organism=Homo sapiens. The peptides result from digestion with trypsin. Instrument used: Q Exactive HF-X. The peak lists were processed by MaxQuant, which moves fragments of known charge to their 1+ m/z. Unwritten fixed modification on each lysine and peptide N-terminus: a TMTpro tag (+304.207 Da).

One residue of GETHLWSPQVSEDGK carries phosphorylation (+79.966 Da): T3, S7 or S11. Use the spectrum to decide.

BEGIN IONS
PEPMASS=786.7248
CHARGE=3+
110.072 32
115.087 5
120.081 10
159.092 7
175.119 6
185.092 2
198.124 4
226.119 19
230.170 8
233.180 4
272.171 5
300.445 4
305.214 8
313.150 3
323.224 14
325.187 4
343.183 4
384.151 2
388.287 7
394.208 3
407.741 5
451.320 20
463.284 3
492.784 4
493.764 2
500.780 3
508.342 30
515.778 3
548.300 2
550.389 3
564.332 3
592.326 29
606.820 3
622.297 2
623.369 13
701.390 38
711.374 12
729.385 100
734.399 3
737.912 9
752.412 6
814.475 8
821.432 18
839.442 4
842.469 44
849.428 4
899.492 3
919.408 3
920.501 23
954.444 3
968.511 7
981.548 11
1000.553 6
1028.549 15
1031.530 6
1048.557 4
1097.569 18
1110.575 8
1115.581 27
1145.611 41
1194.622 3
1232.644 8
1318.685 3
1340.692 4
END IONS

The modification sits at S11, so the peptide is GETHLWSPQVS[+79.9663]EDGK. It is S11, and not S7, that fits y5+ at 919.408, b7+ at 1115.581 and b9+ at 1340.692. The ions b3+ at 592.326, b4+ at 729.385 and b5+ at 842.469 fit S11 and not T3.

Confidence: firm, 99%
Ions assigned: 110.072 Imm-H; 159.092 Imm-W; 185.092 int SP; 198.124 int PQ-CO; 226.119 int PQ; 305.214 cleaved tag; 313.150 int SPQ; 325.187 int PQV; 451.320 y1+; 463.284 a2+; 508.342 y2+; 564.332 a3+; 592.326 b3+; 606.820 b8++; 622.297 y8++; 623.369 y3+; 701.390 a4+; 711.374 b4-H2O+; 729.385 b4+; 734.399 y4-H2O+; 752.412 y4+; 814.475 a5+; 821.432 y5-H3PO4+; 842.469 b5+; 919.408 y5+; 920.501 y6-H3PO4+; 1000.553 a6+; 1028.549 b6+; 1048.557 y7-H3PO4+; 1097.569 b7-H2O+; 1115.581 b7+; 1145.611 y8-H3PO4+; 1194.622 b8-H2O+; 1232.644 y9-H3PO4+; 1340.692 b9+